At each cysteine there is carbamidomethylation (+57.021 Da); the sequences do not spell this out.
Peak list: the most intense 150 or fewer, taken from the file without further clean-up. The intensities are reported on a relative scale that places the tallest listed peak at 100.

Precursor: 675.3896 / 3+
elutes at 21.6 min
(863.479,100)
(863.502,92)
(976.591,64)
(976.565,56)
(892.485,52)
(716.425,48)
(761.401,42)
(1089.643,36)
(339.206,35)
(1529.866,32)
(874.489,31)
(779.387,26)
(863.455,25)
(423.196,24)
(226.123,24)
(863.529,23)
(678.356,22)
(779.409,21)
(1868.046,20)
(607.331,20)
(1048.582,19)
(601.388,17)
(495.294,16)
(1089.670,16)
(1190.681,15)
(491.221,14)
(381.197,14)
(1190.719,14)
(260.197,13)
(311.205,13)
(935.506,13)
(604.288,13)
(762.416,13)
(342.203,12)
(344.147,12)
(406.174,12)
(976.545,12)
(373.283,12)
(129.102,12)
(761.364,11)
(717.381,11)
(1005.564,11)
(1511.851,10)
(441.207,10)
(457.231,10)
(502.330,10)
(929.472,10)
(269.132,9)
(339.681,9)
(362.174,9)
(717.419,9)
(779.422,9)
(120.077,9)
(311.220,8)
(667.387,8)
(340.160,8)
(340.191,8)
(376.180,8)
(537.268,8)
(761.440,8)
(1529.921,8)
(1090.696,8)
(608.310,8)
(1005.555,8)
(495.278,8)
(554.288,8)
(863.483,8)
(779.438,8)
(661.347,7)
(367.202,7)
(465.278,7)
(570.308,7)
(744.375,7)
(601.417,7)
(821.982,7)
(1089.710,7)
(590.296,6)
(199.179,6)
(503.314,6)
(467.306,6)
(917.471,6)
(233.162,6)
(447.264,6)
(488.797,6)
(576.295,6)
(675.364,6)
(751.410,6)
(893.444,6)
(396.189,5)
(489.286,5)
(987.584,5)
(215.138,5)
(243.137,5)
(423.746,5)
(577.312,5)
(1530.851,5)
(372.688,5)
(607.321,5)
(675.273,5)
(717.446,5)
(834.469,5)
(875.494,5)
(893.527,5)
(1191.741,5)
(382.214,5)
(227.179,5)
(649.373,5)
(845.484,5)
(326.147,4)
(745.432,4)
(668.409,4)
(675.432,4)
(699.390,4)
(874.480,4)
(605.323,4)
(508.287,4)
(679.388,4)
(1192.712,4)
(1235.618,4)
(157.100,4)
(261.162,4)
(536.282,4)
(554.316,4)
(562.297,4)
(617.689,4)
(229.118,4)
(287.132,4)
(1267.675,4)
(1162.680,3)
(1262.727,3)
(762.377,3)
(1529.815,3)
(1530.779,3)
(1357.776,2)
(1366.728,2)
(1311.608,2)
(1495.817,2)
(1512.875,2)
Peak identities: 260.197: y2 | 373.283: y3 | 502.330: y4 | 601.388: y5 | 716.425: y6 | 863.483: y7 | 976.565: y8 | 488.797: y8++ | 1089.643: y9 | 1190.719: y10 | 1529.866: y14 | 821.982: y15++ | 1868.046: y18 | 157.100: b2 | 382.214: b5 | 495.294: b6 | 649.373: b8 | 935.506: b11 | 1048.582: b12 | 699.390: y6-NH3 | 845.484: y7-H2O | 1357.776: y12-H2O | 679.388: y12-H2O++ | 1511.851: y14-H2O | 917.471: b11-H2O | 129.102: a2 | 339.206: int(PGAI) | 342.203: int(VEL) | 344.147: int(DVE) | 362.174: int(FDV) | 457.231: int(DVEL)
Best candidate: GVPGAIPGNATLIFDVELLK [99%]
Chemical formula: C94H154N22O27
Bonds covered: 13 of 19
Protein: peptidylprolyl isomerase (A0A0K0DT25)
Position in protein: 123-142
Species: Strongyloides stercoralis
Measured neutral mass: 2023.147 Da
Order taken from the database: G1-V2, P3-A5, P7-G8, N9-A10, L19-K20

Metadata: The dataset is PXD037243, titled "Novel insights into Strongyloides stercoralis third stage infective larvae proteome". Taxonomy: Strongyloides stercoralis. The protease used was trypsin. The mass spectrometer used for acquisition was TripleTOF 5600.